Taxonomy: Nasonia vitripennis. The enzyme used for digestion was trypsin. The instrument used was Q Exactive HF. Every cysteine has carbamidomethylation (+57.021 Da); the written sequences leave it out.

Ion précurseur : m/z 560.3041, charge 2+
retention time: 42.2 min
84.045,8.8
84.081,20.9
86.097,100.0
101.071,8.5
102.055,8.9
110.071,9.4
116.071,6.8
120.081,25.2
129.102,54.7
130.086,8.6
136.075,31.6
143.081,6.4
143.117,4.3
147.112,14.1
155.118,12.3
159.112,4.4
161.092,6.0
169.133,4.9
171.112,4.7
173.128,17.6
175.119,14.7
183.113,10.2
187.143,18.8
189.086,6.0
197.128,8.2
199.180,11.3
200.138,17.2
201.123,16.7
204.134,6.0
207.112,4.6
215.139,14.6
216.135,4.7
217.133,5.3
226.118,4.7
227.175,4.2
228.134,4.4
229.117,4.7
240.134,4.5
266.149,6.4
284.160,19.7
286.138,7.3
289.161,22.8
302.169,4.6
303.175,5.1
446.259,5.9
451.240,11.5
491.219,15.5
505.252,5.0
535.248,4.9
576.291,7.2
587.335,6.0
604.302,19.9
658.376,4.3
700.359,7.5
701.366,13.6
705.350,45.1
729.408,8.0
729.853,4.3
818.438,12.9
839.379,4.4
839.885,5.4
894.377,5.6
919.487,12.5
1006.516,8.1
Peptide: LSTLTLSDNR
Conf.: firm
Mods: none | Theoretical neutral mass: 1118.5932 Da | Precursor mass error: +0.4 ppm | Matched intensity: 49% | Bond coverage: 8 of 9 | Source protein: Uncharacterized protein (A0A7M7QHU2) | Measured neutral mass: 1118.594 Da | Residues the ladder does not order: S7-D8
Fragment ions: 86.097 [imm. L/I]; 161.092 [int ST-CO]; 173.128 [a2]; 175.119 [y1]; 183.113 [b2-H2O]; 187.143 [int TL-CO]; 189.086 [int ST]; 197.128 [int TL-H2O]; 201.123 [b2]; 215.139 [int TL]; 284.160 [b3-H2O]; 289.161 [y2]; 302.169 [b3]; 451.240 [y8-H2O(2+)]; 491.219 [y4]; 604.302 [y5]; 705.350 [y6]; 818.438 [y7]; 919.487 [y8]; 1006.516 [y9]